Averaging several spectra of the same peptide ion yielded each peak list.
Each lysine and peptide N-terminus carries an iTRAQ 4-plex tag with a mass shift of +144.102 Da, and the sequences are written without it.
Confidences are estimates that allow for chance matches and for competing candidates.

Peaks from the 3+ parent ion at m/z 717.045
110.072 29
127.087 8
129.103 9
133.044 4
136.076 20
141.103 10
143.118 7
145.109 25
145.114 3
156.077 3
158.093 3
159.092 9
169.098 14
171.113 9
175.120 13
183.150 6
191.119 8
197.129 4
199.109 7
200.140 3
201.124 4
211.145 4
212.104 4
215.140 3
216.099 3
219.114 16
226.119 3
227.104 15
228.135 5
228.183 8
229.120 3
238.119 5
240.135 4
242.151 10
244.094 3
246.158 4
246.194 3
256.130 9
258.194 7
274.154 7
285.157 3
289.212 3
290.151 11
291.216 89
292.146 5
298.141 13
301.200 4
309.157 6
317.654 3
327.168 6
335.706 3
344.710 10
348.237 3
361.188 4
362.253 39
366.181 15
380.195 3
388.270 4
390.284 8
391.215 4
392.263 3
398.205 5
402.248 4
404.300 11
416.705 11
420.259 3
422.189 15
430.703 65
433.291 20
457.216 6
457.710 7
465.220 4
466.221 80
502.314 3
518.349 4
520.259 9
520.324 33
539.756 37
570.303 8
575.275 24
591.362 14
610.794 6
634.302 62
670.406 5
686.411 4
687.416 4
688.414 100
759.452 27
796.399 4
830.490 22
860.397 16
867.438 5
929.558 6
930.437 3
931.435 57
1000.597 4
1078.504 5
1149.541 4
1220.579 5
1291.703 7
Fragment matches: y1 +K at 291.216, y2 +A at 362.253, y3 +A at 433.291, y4 +S at 520.324, y5 +A at 591.362, y6 +P at 688.414, y6^2 at 344.710, y7 +A at 759.452, y8 +A at 830.490, y9 +V at 929.558, y10 +A at 1000.597, b1 +M[Oxidation] at 292.146, b2 +V at 391.215, b3 +E at 520.259, b4 +N at 634.302, b6 +PE at 860.397, b7 +A at 931.435, b8 +F at 1078.504, b9 +A at 1149.541, b10 +A at 1220.579, y4-18 at 502.314, y6-18 at 670.406, y6-18^2 at 335.706, b4-64 at 570.303, b6-64 at 796.399, b7-64 at 867.438, int AP-28 at 141.103, int AV-28 at 143.118, int AP at 169.098, int AV at 171.113, int AF-28 at 191.119, int PE-28 at 199.109, int VE-28 at 201.124, int NP at 212.104, int EN-28 at 216.099, int AF at 219.114, int PE at 227.104, int VE at 229.120, int PAS-18 at 238.119, int AAP at 240.135, int AAV at 242.151, int EN at 244.094, int PAS at 256.130, int AFA at 290.151, int PEA at 298.141, int APAS at 327.168, int AFAA at 361.188, int PASAA at 398.205, intact tag at 145.109
Best candidate: M[Oxidation]VENPEAFAAVAAPASAAK, probability 0.99
Chemical formula: C89[13C]6H153N23[15N]2O29S | Calculated monoisotopic mass: 2148.1129 Da | Bond coverage: 17 of 18

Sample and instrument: Derived from Plasmodium falciparum. The fragmentation method was HCD.